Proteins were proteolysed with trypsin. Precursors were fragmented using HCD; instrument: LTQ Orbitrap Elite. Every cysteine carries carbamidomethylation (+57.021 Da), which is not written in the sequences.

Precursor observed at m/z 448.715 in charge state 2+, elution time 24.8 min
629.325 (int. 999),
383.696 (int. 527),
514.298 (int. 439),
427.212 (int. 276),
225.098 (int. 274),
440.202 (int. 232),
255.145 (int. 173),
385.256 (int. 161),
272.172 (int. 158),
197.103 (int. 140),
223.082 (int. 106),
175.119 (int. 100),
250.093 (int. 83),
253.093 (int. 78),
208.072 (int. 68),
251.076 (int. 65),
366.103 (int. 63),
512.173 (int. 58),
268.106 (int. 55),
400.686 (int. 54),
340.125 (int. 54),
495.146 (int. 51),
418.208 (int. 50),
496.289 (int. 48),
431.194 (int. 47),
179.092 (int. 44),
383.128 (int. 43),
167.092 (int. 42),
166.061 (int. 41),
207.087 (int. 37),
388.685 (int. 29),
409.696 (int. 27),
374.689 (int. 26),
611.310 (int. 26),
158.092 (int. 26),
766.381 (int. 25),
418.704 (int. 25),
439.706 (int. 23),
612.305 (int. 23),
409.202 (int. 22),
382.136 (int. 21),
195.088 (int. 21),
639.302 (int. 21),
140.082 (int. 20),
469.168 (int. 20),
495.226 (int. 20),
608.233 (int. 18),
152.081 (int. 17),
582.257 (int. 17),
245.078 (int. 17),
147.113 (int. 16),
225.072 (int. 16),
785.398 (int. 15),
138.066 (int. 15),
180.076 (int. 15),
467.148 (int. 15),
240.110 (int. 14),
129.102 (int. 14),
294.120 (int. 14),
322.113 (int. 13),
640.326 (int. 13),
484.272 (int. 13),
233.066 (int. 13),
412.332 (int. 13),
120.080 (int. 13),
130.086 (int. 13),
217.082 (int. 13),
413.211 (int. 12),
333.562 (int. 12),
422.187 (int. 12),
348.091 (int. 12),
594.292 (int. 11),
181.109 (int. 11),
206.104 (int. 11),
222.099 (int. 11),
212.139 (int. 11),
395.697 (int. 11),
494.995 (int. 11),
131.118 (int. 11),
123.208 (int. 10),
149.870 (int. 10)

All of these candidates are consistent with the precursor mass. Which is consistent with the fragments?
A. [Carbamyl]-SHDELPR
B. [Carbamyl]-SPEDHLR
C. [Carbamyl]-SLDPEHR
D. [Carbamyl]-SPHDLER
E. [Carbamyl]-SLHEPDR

[Carbamyl]-SHDELPR, choice A. Looking at matched b and y ions, we get 10 for A, 3 for B, 3 for C, 3 for D and 3 for E.

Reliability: highly likely
Peak annotations:
- y1-NH3, 158.09
- y1, 175.12
- int(DE-CO), 217.08
- int(HD-CO), 225.10
- a2, 240.11
- int(DE), 245.08
- b2-H2O, 250.09
- int(HD), 253.09
- y2-NH3, 255.15
- b2, 268.11
- y2, 272.17
- y6-H2O++, 374.69
- int(HDE), 382.14
- b3, 383.13
- y6++, 383.70
- y3, 385.26
- precursor-H2O++, 439.71
- precursor-NH3++, 440.20
- y4-H2O, 496.29
- b4, 512.17
- y4, 514.30
- y5-H2O, 611.31
- y5, 629.33
- y6, 766.38